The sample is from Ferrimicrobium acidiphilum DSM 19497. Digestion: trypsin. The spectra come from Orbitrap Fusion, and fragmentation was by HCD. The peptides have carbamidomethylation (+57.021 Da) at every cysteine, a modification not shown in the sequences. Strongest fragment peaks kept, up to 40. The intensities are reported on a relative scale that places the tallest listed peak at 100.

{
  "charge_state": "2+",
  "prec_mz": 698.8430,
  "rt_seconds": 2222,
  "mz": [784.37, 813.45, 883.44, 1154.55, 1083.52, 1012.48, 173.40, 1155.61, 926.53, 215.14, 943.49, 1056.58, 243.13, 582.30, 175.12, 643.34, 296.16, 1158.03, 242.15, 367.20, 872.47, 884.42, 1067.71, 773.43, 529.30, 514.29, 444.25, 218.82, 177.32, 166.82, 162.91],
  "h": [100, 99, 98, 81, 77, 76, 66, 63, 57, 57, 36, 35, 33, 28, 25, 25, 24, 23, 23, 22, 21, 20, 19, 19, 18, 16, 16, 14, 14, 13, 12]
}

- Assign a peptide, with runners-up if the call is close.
  * ELAAEVSDYLMR, probability 0.99

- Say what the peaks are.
  y1 at 175.12, a2 at 215.14, b2 at 243.13, b3-H2O at 296.16, b4-H2O at 367.20, y4 at 582.30, y6 at 784.37, y7 at 883.44, y8 at 1012.48, y9 at 1083.52, y10 at 1154.55

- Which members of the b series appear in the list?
  b2.